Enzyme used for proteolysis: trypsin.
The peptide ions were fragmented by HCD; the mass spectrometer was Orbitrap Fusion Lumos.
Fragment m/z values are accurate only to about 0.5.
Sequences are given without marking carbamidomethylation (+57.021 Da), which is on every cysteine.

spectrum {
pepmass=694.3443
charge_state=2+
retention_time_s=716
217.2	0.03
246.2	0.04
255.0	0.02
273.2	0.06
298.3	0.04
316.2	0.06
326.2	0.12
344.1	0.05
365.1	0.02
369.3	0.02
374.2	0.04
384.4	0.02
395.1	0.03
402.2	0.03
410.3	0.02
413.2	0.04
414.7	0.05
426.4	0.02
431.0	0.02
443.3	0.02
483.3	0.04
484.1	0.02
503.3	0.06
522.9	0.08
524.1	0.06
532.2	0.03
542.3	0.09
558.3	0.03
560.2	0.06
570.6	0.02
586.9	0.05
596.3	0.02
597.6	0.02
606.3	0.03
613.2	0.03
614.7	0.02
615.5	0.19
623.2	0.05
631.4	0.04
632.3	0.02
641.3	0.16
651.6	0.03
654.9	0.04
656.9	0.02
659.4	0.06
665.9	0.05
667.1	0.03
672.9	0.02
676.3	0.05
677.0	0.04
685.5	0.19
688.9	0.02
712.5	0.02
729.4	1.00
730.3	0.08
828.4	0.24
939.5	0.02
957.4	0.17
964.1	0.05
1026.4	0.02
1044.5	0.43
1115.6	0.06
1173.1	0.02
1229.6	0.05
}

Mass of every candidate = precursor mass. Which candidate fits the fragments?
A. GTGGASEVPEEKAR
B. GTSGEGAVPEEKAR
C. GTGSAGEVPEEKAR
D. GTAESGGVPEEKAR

A
Compare the matched b and y ions: 22 for A, 12 for B, 16 for C and 13 for D.

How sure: 0.99
Ions assigned: 246.2 -> y2, 255.0 -> b4-H2O, 273.2 -> b4, 316.2 -> a5, 326.2 -> b5-H2O, 344.1 -> b5, 374.2 -> y3, 413.2 -> b6-H2O, 414.7 -> y7++, 503.3 -> y4, 522.9 -> y9++, 542.3 -> b7-H2O, 558.3 -> y10++, 560.2 -> b7, 586.9 -> y11++, 615.5 -> y12++, 641.3 -> b8-H2O, 665.9 -> y13++, 685.5 -> p-H2O++, 729.4 -> y6, 730.3 -> y6 isotope, 828.4 -> y7, 939.5 -> y8-H2O, 957.4 -> y8, 1044.5 -> y9, 1115.6 -> y10, 1229.6 -> y12